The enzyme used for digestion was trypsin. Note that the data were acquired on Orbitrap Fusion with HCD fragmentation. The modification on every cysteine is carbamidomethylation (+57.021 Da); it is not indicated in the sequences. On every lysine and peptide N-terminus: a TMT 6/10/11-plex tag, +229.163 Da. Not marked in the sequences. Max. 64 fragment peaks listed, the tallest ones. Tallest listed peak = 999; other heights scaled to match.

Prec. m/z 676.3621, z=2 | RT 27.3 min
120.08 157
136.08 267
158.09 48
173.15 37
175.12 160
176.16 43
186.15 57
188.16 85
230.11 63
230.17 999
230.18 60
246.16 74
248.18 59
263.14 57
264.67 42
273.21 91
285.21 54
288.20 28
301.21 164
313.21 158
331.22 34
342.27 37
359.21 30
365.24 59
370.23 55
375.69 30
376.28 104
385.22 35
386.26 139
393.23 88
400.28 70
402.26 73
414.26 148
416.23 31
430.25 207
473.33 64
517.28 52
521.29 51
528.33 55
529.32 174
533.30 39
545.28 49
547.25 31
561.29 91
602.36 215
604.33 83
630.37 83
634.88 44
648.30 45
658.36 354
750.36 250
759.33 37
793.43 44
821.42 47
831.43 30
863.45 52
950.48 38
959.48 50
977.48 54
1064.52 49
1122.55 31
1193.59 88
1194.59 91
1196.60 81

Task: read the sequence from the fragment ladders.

Charge 2+ and m/z 676.3621 put the neutral mass of the precursor at 1350.710 Da.

From a start of water plus a proton (19.018), the y ions read from the C-terminal end:
y1 175.12: +156.10 = R
y2 288.20: +113.08 = L/I
y(n) 602.36: +314.16 = a gap, left open
y(n) 831.43: +229.07 = a gap that fits D + N (order open)
y(n) 959.48: +128.05 = Q
Interval from the last y ion to the full peptide (MH+): 392.24 = Y with the terminal +229.16

b series from the N-terminal end, starting value H+ (1.007):
b1 393.23: +392.22 = Y with the terminal +229.16
b2 521.29: +128.06 = Q
b4 750.36: +229.07 = a gap that fits D + N (order open)
b5 863.45: +113.09 = L/I
b6 950.48: +87.03 = S
b7 1064.52: +114.04 = N
Gap from the last b ion to MH+ - H2O: 269.19 = a gap that fits L/I + R (order open)

So far the sequence reads YQ(229.07 Da)LSNLR, with masses in place of the unread parts. Leu and Ile weigh the same, so both are written L.

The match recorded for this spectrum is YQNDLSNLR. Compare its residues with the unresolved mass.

ND weighs 229.070, for the gap of 229.07.
Peptide mass: 1350.709 Da (calculated).

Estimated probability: 0.99
Peak identities:
175.12	y1
288.20	y2
602.36	y5
831.43	y7
959.48	y8
393.23	b1
521.29	b2
750.36	b4
863.45	b5
950.48	b6
1064.52	b7
158.09	y1-NH3
385.22	y3-NH3
365.24	a1
136.08	imm(Y)
230.17	intact tag